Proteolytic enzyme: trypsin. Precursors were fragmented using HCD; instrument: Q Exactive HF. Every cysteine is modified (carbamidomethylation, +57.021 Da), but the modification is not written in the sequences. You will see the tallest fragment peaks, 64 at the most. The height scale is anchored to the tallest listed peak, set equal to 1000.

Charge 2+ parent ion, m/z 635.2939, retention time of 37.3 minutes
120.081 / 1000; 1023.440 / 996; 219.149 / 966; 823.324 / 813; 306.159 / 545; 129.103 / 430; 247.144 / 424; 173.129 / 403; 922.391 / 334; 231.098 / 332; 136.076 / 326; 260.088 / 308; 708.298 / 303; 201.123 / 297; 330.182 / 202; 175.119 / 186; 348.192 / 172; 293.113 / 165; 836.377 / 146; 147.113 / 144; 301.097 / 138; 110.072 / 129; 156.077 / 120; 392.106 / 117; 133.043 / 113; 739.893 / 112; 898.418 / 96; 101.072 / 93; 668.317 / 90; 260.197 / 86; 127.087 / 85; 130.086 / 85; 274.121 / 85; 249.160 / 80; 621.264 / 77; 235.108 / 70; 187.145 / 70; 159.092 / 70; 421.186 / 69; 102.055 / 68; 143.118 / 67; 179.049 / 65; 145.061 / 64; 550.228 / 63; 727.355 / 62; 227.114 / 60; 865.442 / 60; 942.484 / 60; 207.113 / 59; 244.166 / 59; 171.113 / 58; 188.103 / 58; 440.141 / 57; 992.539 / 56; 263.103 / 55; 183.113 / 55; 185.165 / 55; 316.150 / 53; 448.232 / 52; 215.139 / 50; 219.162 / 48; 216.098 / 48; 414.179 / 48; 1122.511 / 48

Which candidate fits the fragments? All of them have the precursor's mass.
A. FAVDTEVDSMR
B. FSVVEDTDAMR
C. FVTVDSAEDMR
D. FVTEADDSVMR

Option C. Matched b and y ions by option: 3 for A, 5 for B, 12 for C and 7 for D.

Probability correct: 0.99
Ion assignments: 175.119 -> y1, 306.159 -> y2, 421.186 -> y3, 550.228 -> y4, 621.264 -> y5, 708.298 -> y6, 823.324 -> y7, 922.391 -> y8, 1023.440 -> y9, 1122.511 -> y10, 247.144 -> b2, 348.192 -> b3, 330.182 -> b3-H2O, 219.149 -> a2, 173.129 -> int(VT-CO), 183.113 -> int(VT-H2O), 201.123 -> int(VT), 316.150 -> int(TVD), 102.055 -> imm(E), 120.081 -> imm(F)